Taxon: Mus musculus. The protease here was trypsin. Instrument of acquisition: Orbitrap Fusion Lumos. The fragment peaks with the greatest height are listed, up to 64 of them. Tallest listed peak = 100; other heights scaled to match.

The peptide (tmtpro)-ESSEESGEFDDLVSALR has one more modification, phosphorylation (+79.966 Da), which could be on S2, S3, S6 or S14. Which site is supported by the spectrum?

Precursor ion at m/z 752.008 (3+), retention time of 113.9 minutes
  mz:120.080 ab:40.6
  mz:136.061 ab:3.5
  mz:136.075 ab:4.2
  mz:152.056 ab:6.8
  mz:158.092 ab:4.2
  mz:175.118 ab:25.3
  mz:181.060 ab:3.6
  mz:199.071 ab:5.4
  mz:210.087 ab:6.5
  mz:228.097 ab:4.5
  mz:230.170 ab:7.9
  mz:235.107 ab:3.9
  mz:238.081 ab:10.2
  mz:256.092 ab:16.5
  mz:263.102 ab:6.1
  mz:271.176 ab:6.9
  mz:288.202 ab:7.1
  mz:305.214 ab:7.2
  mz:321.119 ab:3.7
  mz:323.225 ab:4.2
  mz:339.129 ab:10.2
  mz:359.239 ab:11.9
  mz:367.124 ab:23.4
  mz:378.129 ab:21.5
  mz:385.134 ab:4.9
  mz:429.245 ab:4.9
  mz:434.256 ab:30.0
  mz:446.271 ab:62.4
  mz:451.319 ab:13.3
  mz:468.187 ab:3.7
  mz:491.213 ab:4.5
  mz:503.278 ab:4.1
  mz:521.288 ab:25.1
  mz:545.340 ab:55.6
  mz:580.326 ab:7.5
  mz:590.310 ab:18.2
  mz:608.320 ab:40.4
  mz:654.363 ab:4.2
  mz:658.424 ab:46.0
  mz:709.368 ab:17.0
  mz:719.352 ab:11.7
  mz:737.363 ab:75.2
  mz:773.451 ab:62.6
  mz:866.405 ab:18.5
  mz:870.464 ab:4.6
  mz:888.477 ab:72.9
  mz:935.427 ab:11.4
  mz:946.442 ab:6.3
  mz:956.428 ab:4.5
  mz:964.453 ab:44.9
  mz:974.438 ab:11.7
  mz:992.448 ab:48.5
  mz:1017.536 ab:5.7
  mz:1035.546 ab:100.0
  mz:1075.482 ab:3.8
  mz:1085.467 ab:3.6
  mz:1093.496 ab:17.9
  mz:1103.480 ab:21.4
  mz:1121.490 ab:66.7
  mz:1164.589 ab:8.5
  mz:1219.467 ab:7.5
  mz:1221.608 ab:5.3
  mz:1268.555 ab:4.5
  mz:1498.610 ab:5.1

With the modification on S6 there is a fit to b(3) at 608.320, b(4) at 737.363 and b(5) at 866.405; with it on S3 there is not. Checked against b(2) at 521.288, b(3) at 608.320 and b(4) at 737.363: S6 fits, no fit for S2. y(7) at 773.451, y(8) at 888.477 and y(9) at 1035.546 can be explained by S6 but not by S14. The site is S6, and the peptide is written (tmtpro)-ESSEES(ph)GEFDDLVSALR.

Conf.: near certain, 99%
Interpreted peaks:
  1035.546 y(9)
  737.363 b(4)
  888.477 y(8)
  1121.490 b(8)-H3PO4
  773.451 y(7)
  446.271 y(4)
  545.340 y(5)
  992.448 b(7)-H3PO4
  658.424 y(6)
  120.080 imm(F)
  608.320 b(3)
  434.256 b(1)
  175.118 y(1)
  521.288 b(2)
  378.129 internal FDD
  866.405 b(5)
  590.310 b(3)-H2O
  709.368 a(4)
  359.239 y(3)
  719.352 prec-H3PO4+++
  935.427 b(6)-H3PO4
  1164.589 y(10)
  1219.467 b(8)
  580.326 a(3)
  305.214 tag ion
  288.202 y(2)
  271.176 y(2)-NH3
  263.102 internal FD
  1017.536 y(9)-H2O
  1221.608 y(11)
  1498.610 b(11)-H3PO4
  429.245 y(4)-NH3
  870.464 y(8)-H2O
  491.213 internal FDDL
  1268.555 b(9)-H3PO4
  158.092 y(1)-NH3
  503.278 b(2)-H2O
  235.107 internal FD-CO